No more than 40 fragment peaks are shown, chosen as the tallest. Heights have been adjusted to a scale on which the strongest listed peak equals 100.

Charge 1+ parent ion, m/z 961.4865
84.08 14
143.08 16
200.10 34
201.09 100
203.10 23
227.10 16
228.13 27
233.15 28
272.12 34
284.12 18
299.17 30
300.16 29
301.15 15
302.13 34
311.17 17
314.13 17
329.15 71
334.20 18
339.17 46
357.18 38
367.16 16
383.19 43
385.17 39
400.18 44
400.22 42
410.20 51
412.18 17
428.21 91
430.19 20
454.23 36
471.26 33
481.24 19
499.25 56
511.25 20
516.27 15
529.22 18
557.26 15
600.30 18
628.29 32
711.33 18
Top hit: AEVGAAETTL, near certain
Modified residues: none; Molecular formula: C40H68N10O17; Monoisotopic mass: 960.4764 Da; Matched intensity: 66%; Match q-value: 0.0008; From protein: Keratin, type I cytoskeletal 18 (KRT18, P05783); Location: 287-296; Protein's organism: Homo sapiens; Observed mass: 960.479 Da; Residues the ladder does not order: A1-E2, T9-L10
Peak assignments: 200.10: int GAA | 201.09: b2 | 228.13: int VGA | 233.15: y2 | 272.12: int AAE | 284.12: int AET-H2O | 299.17: int VGAA | 300.16: b3 | 302.13: int AET | 329.15: int GAAE | 334.20: y3 | 357.18: b4 | 400.22: a5 | 410.20: b5-H2O | 428.21: b5 | 471.26: a6 | 481.24: b6-H2O | 499.25: b6 | 516.27: y5-H2O | 600.30: a7 | 628.29: b7 | 711.33: b8-H2O

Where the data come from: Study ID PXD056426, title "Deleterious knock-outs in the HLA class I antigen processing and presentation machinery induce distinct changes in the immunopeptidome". The sample originates from Homo sapiens. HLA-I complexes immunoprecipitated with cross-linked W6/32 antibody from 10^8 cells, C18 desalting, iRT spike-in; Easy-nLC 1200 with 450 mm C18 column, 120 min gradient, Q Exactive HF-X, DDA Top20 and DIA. Conditions of this sample: strain: HAP1; material: cultured cells; extract: HLA class I immunopeptides (W6/32 immunoprecipitation). Undigested sample; no protease applied. Fragmentation mode: HCD.